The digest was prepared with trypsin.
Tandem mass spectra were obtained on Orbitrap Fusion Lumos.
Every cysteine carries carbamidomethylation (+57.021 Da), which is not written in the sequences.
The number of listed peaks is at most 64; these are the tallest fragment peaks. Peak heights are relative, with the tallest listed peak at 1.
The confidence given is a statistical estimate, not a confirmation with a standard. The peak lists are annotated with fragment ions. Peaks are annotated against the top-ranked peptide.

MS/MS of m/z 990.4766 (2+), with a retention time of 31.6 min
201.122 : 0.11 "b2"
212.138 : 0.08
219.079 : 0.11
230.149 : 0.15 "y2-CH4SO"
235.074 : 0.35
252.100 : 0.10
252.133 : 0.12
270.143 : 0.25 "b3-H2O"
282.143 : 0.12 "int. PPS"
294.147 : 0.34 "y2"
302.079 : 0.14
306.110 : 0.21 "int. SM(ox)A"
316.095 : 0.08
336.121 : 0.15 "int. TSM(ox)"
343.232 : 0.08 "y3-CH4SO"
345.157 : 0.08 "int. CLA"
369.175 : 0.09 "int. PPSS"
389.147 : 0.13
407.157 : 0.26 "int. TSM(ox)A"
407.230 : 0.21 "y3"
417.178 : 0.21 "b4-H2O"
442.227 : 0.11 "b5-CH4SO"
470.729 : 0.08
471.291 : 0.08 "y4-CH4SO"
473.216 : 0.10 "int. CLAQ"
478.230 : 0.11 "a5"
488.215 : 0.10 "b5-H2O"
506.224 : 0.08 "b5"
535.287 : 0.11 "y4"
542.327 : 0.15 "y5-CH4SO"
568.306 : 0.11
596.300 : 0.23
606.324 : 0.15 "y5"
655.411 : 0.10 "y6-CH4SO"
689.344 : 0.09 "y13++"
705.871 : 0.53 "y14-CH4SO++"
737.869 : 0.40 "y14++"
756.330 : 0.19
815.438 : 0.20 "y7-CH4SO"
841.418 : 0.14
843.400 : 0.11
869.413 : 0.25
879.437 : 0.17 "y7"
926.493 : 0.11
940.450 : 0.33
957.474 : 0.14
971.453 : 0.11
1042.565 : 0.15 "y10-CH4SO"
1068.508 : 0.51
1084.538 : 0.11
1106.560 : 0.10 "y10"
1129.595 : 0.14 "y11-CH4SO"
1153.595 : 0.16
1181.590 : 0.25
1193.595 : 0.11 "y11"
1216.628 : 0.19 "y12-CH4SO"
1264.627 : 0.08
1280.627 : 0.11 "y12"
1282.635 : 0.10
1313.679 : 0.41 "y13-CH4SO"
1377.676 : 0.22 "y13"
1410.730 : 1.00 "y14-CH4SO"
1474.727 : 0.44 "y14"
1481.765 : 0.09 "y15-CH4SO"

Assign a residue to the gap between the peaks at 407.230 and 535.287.
A gap of 128.057 fits glutamine (Q), residue mass 128.059.

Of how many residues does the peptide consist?
Peptide length = 19 residues.

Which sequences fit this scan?
VTSM(ox)APPSSGGICLAQIM(ox)K, probability 99%

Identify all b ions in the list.
b2 and b5.

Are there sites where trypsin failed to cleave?
None were missed.

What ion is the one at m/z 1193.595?
m/z 1193.595 is y11: the last 11 residues (SGGICLAQIMK), charge 1+.

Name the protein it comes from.
Glutathione hydrolase proenzyme (Fjoh_4506, A5FBB1), residues 265 to 283.